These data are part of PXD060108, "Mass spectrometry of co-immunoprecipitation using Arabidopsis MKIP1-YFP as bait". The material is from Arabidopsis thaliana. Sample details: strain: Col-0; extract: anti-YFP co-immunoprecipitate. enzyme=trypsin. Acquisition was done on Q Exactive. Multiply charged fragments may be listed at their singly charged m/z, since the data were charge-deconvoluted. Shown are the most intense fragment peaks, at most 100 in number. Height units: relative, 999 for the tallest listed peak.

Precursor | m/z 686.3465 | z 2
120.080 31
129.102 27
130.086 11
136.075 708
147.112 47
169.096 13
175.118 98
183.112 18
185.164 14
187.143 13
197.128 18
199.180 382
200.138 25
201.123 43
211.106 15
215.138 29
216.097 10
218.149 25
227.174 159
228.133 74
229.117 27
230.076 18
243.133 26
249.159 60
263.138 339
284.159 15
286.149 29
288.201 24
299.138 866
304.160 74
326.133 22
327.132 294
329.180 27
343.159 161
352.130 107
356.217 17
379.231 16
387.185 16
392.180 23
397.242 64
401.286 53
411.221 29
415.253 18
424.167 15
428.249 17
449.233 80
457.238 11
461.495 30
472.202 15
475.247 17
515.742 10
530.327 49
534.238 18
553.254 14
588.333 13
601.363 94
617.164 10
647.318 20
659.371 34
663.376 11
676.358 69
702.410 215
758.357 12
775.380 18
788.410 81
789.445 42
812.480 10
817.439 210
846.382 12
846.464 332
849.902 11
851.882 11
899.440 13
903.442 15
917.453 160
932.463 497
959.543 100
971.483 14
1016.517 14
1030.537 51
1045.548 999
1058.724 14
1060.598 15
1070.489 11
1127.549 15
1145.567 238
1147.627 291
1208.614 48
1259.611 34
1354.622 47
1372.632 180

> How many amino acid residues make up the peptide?
The peptide is 11 residues long.

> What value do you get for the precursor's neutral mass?
1370.678 Da, calculated as (m/z − 1.00728) × 2.

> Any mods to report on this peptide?
No modifications to list.

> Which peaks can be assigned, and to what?
1045.548 y9 | 299.138 a2 | 136.075 Y immonium | 932.463 y8 | 199.180 internal-II-CO | 327.132 b2 | 702.410 y6 | 817.439 y7 | 227.174 internal-II | 175.118 y1 | 601.363 y5 | 401.286 y3 | 530.327 y4 | 1208.614 y10 | 201.123 internal-LD-CO | 215.138 internal-EI-CO | 229.117 internal-LD | 243.133 internal-EI | 288.201 y2 | 392.180 internal-YLD | 356.217 internal-EII

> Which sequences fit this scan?
YYLDDTAEIIR [99%]